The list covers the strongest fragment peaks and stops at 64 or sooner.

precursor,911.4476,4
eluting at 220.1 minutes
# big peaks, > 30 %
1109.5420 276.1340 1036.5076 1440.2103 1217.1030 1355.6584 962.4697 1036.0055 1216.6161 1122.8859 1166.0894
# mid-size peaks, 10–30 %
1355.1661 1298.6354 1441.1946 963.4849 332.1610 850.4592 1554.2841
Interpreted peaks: 276.1340 [b2], 332.1610 [internal-PYA], 962.4697 [y17^2+], 1036.0055 [y18^2+], 1036.5076 [y18^2+ isotope], 1109.5420 [y19^2+], 1122.8859 [y30^3+], 1166.0894 [y20^2+], 1216.6161 [y21^2+], 1355.1661 [y23^2+], 1355.6584 [y23^2+ isotope], 1440.2103 [y25^2+]
Best hit: FQPYAGVGINYTLFFDEDLSSARKEQGFSNLK via the M+1 peak, probability 25%; or FQPYAGVGIN[Deamidated]YTLFFDEDLSSARKEQGFSNLK, probability 25%
A deamidated peptide is hard to tell from a heavier isotope of the unmodified one.
Precursor neutral mass: 3641.761 Da (M+1 peak)

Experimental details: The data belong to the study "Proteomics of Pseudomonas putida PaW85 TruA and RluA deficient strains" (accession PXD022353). The sample originates from Pseudomonas putida KT2440. The sample: strain: PaW85 (KT2440 isogenic); material: whole cells; genotype: wild type; medium: M9 glucose + casamino acids; time: mid-log phase. The protease here was trypsin. Instrument: LTQ Orbitrap XL.